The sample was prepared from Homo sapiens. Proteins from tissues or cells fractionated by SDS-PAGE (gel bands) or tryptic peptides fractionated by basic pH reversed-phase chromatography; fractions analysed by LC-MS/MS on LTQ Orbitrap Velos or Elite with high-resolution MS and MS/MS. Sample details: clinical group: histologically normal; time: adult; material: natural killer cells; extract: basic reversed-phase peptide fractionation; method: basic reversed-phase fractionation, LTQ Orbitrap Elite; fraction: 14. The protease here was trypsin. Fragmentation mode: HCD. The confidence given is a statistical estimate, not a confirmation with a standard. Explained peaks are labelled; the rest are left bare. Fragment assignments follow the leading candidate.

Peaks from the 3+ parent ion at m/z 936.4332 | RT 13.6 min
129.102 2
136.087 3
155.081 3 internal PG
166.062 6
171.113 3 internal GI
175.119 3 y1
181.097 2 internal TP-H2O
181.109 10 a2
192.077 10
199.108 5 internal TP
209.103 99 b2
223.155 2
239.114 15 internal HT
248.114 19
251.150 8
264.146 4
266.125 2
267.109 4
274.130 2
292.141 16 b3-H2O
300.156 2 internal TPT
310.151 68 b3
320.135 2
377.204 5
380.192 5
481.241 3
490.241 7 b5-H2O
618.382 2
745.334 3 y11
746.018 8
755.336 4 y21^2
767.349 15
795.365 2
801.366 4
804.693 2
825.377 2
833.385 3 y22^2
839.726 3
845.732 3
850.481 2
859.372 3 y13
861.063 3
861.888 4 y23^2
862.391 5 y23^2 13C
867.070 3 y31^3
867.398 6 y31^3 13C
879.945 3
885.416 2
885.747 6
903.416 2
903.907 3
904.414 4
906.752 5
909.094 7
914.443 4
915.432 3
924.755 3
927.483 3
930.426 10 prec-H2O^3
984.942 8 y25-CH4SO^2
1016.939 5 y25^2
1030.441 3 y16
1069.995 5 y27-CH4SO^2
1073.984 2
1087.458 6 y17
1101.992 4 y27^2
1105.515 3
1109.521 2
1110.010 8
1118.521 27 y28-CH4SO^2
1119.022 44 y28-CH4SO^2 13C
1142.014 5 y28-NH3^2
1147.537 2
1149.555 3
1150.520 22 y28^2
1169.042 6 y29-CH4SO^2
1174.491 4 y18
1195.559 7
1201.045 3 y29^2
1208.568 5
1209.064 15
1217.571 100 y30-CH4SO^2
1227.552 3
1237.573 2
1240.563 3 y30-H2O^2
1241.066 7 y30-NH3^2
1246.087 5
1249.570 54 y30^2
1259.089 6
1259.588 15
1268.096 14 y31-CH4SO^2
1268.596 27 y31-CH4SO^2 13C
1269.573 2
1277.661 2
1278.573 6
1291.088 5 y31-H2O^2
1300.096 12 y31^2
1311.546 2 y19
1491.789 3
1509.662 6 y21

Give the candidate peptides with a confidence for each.
#1 AHTPTPGIYM[Oxidation]GRPTHSGGGGGGGGGGGGGGGGR | 99%